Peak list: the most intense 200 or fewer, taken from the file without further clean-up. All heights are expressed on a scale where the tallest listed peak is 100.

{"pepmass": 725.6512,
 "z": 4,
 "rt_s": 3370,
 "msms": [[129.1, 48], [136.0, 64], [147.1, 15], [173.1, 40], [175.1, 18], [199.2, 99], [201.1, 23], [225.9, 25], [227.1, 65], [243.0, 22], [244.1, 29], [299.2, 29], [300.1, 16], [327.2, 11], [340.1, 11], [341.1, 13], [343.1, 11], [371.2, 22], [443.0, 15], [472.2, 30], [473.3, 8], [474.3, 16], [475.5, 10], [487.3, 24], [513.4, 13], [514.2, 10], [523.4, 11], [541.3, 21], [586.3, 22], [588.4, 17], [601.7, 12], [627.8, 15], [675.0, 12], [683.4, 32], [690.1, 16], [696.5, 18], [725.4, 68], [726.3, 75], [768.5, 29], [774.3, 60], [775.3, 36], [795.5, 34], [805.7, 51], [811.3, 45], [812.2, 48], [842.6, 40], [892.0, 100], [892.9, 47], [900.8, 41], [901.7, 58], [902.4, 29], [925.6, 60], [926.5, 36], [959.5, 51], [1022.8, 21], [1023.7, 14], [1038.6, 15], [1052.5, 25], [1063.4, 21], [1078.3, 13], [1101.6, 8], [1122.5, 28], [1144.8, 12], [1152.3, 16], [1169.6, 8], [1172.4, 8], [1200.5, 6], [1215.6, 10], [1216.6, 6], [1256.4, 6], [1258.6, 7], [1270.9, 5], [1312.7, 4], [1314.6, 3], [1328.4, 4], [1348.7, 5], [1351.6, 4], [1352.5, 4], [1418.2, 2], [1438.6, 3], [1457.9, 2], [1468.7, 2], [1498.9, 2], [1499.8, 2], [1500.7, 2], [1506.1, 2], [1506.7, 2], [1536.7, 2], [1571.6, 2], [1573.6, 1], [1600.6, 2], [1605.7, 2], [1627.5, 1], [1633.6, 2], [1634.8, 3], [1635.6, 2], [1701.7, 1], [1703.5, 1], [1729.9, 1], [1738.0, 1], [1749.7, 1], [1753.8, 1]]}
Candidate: LILEQMQKDPQALSEHLKNPVIAQR
Estimated confidence: secure, 99%
Elemental formula: C127H215N37O38S; Intensity explained: 32%; Cleavages seen: 15 of 24; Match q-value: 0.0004; Order taken from the database: M6-Q7, K8-D9, P10-L13, S14-E15, I22-Q24
What each peak is: 175.1 is y1, 199.2 is a2, 227.1 is b2, 244.1 is y4(2+), 299.2 is b5(2+), 340.1 is b3, 487.3 is y4, 586.3 is y5, 588.4 is y10(2+), 683.4 is y6, 696.5 is y12(2+), 768.5 is y20(3+), 811.3 is y21(3+), 900.8 is y16(2+), 925.6 is y8, 926.5 is y8 13C, 1022.8 is y18(2+), 1038.6 is y9, 1052.5 is b18(2+), 1152.3 is y20(2+), 1328.4 is y23-H2O(2+)

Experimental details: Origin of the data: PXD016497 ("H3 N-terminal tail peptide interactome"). Taxonomy: Xenopus laevis. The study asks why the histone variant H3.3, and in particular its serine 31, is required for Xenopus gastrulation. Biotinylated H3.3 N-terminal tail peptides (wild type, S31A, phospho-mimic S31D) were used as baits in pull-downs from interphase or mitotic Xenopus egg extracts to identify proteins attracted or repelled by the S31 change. Conditions of this sample: material: egg extract; extract: biotinylated H3.3 N-terminal tail peptide pull-down, streptavidin beads. Cleavage enzyme: trypsin. Fragmentation was carried out by HCD, with Orbitrap Fusion as the instrument. Expect fragment mass errors of up to 0.5 m/z.